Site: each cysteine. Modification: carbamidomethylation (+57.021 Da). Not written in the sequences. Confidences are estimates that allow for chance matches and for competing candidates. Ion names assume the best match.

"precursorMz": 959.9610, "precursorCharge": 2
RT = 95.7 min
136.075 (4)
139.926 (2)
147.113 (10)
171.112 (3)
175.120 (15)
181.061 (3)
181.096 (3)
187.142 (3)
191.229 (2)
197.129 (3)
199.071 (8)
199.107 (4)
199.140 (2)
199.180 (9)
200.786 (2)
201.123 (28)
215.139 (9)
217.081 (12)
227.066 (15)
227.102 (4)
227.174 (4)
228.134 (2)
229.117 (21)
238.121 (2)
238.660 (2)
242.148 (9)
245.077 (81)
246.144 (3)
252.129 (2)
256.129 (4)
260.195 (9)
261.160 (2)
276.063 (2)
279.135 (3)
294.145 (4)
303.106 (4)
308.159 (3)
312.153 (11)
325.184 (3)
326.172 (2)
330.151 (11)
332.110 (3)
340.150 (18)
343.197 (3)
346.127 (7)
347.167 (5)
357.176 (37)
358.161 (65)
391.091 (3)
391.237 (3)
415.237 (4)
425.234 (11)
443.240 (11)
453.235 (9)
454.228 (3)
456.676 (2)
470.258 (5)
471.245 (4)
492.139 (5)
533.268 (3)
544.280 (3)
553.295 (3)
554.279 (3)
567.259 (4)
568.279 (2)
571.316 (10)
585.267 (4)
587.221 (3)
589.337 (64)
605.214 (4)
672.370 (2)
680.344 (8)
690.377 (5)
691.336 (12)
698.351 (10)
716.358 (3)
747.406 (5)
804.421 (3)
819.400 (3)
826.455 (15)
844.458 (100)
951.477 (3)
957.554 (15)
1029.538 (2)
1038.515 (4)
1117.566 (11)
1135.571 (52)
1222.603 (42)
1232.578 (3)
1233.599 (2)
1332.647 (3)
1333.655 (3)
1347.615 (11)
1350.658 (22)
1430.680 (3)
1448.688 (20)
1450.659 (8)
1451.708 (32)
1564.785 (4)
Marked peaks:
m/z 147.113: y1 +K
m/z 260.195: y2 +L
m/z 391.237: y3 +M
m/z 589.337: y5 +PT
m/z 690.377: y6 +T
m/z 747.406: y7 +G
m/z 844.458: y8 +P
m/z 957.554: y9 +L
m/z 1117.566: y10 +C
m/z 1347.615: y12 +DD
m/z 1448.688: y13 +T
m/z 245.077: b2 +ED
m/z 358.161: b3 +L
m/z 471.245: b4 +I
m/z 672.370: y6-H2O
m/z 826.455: y8-H2O
m/z 1430.680: y13-H2O
m/z 227.066: b2-H2O
m/z 340.150: b3-H2O
m/z 453.235: b4-H2O
m/z 554.279: b5-H2O
m/z 217.081: a2
m/z 171.112: internal-TP-CO
m/z 181.096: internal-TP-H2O
m/z 187.142: internal-IT-CO
m/z 197.129: internal-IT-H2O
m/z 199.107: internal-TP
m/z 199.180: internal-LI-CO
m/z 201.123: internal-DL-CO
m/z 215.139: internal-IT
m/z 227.174: internal-LI
m/z 229.117: internal-DL
m/z 238.121: internal-PGT-H2O
m/z 256.129: internal-PGT
m/z 276.063: internal-DC
m/z 330.151: internal-PTM
m/z 332.110: internal-TDD
m/z 357.176: internal-GTPT
m/z 391.091: internal-DDC
m/z 454.228: internal-PGTPT
m/z 492.139: internal-TDDC
m/z 585.267: internal-PGTPTM
Possible sequences: {"EDLITDDCLPGTPTMLK": "firm, 99%"}
Mods: only the fixed ones; Molecular formula: C81H135N19O30S2; Calculated monoisotopic mass: 1917.9064 Da; Error: +0.6 ppm; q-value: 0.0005

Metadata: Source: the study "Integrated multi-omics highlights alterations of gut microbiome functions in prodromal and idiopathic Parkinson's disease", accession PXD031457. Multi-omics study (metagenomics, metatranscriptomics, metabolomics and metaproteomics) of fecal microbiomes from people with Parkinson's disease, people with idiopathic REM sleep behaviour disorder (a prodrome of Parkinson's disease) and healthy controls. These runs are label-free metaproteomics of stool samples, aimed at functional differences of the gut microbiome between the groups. The sample: organism: human gut metagenome; material: feces. The proteins had been digested by trypsin. Analysis was carried out on Q Exactive HF.